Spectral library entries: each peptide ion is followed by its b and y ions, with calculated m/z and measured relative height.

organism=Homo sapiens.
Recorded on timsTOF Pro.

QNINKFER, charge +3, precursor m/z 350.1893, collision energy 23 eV
226.119 66 y3++
304.162 74 y2
347.188 100 y5++
451.230 28 y3
579.325 25 y4
693.368 64 y5
806.452 26 y6

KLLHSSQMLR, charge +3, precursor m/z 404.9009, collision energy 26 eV
288.203 76 y2
355.270 40 b3
361.187 47 y6++
419.243 100 y3
429.716 76 y7++
486.258 76 y8++
492.329 70 b4
542.800 81 y9++
547.302 70 y4
634.334 73 y5
721.366 81 y6
858.425 81 y7
971.509 10 y8

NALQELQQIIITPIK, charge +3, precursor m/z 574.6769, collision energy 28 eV
299.171 47 b3
357.250 54 y3
399.278 70 y7++
427.230 48 b4
458.297 28 y4
527.337 58 y9++
556.273 6 b5
571.381 52 y5
669.357 32 b6
684.465 100 y6
768.972 75 y13++
797.415 16 b7
797.549 49 y7
925.474 46 b8
925.608 28 y8

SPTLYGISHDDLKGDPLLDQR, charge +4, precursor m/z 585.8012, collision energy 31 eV
286.140 60 b3
303.178 100 y2
371.216 73 y6++
399.224 36 b4
418.204 35 y3
531.289 51 y4
577.830 48 y10++
644.373 48 y5
650.314 57 b12++
692.857 77 y12++
741.425 87 y6
761.386 16 y13++
804.902 28 y14++
856.452 38 y7
889.955 57 y16++
905.455 38 b17++
913.474 78 y8
1078.553 52 y19++

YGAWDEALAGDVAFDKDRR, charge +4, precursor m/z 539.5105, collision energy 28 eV
287.675 53 y4++
292.129 34 b3
331.220 54 y2
478.208 19 b4
503.775 34 y8++
561.289 37 y9++
574.342 33 y4
589.799 100 y10++
593.235 3 b5
625.318 35 y11++
681.860 42 y12++
689.369 18 y5
717.378 26 y13++
722.278 30 b6
781.900 41 y14++
793.315 25 b7
977.436 16 b9

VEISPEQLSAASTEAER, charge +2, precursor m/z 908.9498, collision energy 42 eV
229.118 95 b2
342.202 55 b3
375.199 34 y3
429.234 51 b4
504.241 9 y4
526.287 60 b5
692.321 87 y6
763.358 71 y7
783.388 25 b7
834.395 32 y8
896.472 23 b8
921.427 100 y9
983.504 53 b9
1034.511 52 y10
1162.570 8 y11
1388.665 25 y13
1475.697 43 y14

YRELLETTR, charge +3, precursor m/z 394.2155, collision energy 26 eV
320.172 62 b2
377.214 100 y3
449.214 79 b3
506.257 74 y4
562.298 76 b4
619.341 65 y5
675.382 59 b5

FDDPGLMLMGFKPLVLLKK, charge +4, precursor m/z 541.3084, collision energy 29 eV
378.130 42 b3
501.376 20 y4
532.204 34 b5
637.407 96 y11++
645.288 96 b6
693.949 100 y12++
776.328 44 b7
810.581 53 y7
889.412 68 b8

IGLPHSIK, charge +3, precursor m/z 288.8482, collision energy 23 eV
242.648 58 y4++
260.197 89 y2
347.229 100 y3
484.288 64 y4
581.341 36 y5

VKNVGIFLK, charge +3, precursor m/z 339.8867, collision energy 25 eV
260.197 65 y2
342.214 100 b3
407.265 91 y3
441.282 64 b4
520.349 55 y4
577.371 52 y5
676.439 78 y6
790.482 65 y7

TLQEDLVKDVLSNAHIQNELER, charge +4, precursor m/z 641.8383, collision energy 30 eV
215.139 22 b2
304.162 21 y2
343.198 21 b3
417.246 9 y3
472.240 14 b4
519.770 64 y8++
521.774 29 b9++
546.288 32 y4
555.289 27 y9++
571.309 67 b10++
587.267 14 b5
612.310 19 y10++
655.826 82 y11++
660.331 58 y5
671.367 23 b12++
700.351 27 b6
712.368 62 y12++
728.388 17 b13++
761.902 43 y13++
788.390 54 y6
799.420 7 b7
819.416 100 y14++
832.436 25 b15++
883.463 66 y15++
901.474 71 y7
932.997 20 y16++
989.539 5 y17++
1038.533 11 y8
1042.542 21 b9
1047.053 29 y18++
1109.570 24 y9
1111.574 15 y19++
1141.610 11 b10
1223.613 23 y10
1310.645 19 y11
1423.729 16 y12

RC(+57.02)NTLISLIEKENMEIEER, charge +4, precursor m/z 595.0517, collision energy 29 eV
304.162 29 y2
323.160 21 b5++
423.219 35 b7++
431.182 25 b3
433.204 20 y3
532.230 100 b4
546.288 18 y4
589.280 27 y9++
645.314 26 b5
653.801 31 y10++
675.331 43 y5
710.343 41 y11++
758.398 31 b6
766.885 26 y12++
806.371 22 y6
810.401 34 y13++
845.430 43 b7
851.934 16 b14++
866.943 33 y14++
916.456 5 b15++
920.414 15 y7
958.514 19 b8
1049.457 11 y8
1177.552 15 y9
1306.594 3 y10

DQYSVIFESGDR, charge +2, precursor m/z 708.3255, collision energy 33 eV
244.093 37 b2
290.146 47 y2
347.167 32 y3
407.156 81 b3
434.199 47 y4
494.188 52 b4
563.242 60 y5
593.257 31 b5
706.341 38 b6
710.310 100 y6
823.394 87 y7
922.463 49 y8
982.452 4 b8
1009.495 14 y9
1069.484 27 b9
1172.558 13 y10